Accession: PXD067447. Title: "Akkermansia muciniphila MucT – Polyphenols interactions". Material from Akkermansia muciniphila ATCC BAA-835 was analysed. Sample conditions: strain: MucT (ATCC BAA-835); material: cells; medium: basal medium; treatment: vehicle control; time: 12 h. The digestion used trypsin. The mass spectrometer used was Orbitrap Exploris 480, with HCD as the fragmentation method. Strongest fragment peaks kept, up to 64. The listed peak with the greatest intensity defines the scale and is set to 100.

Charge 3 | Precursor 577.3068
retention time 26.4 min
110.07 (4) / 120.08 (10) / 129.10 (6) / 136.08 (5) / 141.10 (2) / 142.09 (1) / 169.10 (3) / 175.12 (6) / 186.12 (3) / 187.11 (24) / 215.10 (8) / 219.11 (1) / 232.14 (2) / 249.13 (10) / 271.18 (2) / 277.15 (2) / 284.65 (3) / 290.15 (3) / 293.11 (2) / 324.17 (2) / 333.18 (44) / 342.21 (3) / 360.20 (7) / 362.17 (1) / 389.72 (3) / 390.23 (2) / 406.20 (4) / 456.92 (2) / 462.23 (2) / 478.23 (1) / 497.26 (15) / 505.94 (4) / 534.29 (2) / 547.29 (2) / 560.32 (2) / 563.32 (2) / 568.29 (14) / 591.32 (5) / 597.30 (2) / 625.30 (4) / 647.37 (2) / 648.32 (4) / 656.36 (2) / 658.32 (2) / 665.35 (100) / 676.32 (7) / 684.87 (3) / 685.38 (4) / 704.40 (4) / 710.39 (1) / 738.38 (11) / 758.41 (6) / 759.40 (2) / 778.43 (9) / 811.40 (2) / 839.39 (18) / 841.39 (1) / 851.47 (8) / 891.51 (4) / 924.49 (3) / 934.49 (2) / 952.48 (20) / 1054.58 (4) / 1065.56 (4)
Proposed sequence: DVFGKEYLLPAHQGR
Confidence: 0.99
Chemical formula: C79H120N22O22
Calculated monoisotopic mass: 1728.8948 Da
Mass error: +2.2 ppm
Explained intensity: 86%
Bond coverage: 13 of 14
Species: Akkermansia muciniphila
Order not shown by the fragments: D1-V2
Matched peaks:
* 175.12 = y1+
* 232.14 = y2+
* 360.20 = y3+
* 497.26 = y4+
* 249.13 = y4++
* 568.29 = y5+
* 284.65 = y5++
* 665.35 = y6+
* 333.18 = y6++
* 778.43 = y7+
* 389.72 = y7++
* 891.51 = y8+
* 1054.58 = y9+
* 656.36 = y11++
* 684.87 = y12++
* 456.92 = y12+++
* 758.41 = y13++
* 505.94 = y13+++
* 215.10 = b2+
* 362.17 = b3+
* 547.29 = b5+
* 676.32 = b6+
* 839.39 = b7+
* 952.48 = b8+
* 1065.56 = b9+
* 648.32 = y6-NH3+
* 658.32 = b6-H2O+
* 187.11 = a2+
* 811.40 = a7+
* 924.49 = a8+
* 141.10 = internal PA-CO
* 169.10 = internal PA
* 186.12 = internal GK
* 277.15 = internal YL
* 293.11 = internal EY
* 406.20 = internal EYL
* 462.23 = internal FGKE
* 478.23 = internal GKEY
* 534.29 = internal KEYL
* 110.07 = H immonium
* 120.08 = F immonium
* 136.08 = Y immonium
* 685.38 = y12++ iso1